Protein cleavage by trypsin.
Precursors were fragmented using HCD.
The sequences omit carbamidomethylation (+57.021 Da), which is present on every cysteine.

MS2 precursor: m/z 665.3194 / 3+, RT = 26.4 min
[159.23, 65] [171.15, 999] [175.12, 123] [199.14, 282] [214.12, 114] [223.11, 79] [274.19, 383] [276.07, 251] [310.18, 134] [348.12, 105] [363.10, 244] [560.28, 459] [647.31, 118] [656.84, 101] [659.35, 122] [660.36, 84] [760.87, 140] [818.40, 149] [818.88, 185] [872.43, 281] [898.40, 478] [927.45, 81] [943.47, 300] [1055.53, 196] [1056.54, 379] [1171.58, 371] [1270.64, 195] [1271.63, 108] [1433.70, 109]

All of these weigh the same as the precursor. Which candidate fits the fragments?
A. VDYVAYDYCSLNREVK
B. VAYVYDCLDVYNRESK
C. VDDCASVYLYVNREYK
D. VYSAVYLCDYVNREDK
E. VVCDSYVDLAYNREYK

The peptide is VVCDSYVDLAYNREYK (E).

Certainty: very high, 99%
Annotation: {"171.15": "a2", "199.14": "b2", "276.07": "int CD", "310.18": "y2", "363.10": "int CDS", "760.87": "y12²⁺", "818.40": "y13²⁺", "872.43": "y6", "898.40": "y14²⁺", "943.47": "y7", "1056.54": "y8", "1171.58": "y9", "1270.64": "y10", "1433.70": "y11"}